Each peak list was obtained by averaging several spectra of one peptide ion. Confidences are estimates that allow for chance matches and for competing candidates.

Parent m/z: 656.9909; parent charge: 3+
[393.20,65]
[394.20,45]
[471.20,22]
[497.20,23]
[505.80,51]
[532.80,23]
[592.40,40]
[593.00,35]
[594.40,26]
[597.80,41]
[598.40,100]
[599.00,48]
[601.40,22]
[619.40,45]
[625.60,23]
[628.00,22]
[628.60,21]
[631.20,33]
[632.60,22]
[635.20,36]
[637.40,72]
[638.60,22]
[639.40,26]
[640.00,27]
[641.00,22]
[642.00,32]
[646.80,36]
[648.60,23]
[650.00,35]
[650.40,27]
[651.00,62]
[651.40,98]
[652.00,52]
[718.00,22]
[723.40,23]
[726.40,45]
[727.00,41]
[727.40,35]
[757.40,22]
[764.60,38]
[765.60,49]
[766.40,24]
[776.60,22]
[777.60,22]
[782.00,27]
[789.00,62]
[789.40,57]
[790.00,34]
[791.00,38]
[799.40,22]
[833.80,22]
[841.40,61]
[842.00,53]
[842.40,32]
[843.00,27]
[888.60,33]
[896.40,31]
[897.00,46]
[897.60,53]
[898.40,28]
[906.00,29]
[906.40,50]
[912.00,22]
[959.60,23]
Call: SAETEKELANMKEDFVK (confident, 99%)
PTMs: none | Chemical formula: C84H137N21O31S | Calculated monoisotopic mass: 1967.9510 Da | Cleavages seen: 12 of 16
Peaks accounted for: 393.20 is y3 | 637.40 is y5 | 765.60 is y6 | 896.40 is y7 | 505.80 is y8^2 | 597.80 is y10^2 | 726.40 is y12^2 | 791.00 is y13^2 | 841.40 is y14^2 | 906.40 is y15^2 | 888.60 is b8 | 959.60 is b9 | 789.00 is b14^2 | 912.00 is b16^2 | 757.40 is b7-H2O | 651.40 is p-H2O^3 | 638.60 is y5 13C | 766.40 is y6 13C

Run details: Species of origin: Danio rerio. Fragmentation was carried out by CID. Fragment m/z values are accurate only to about 0.5.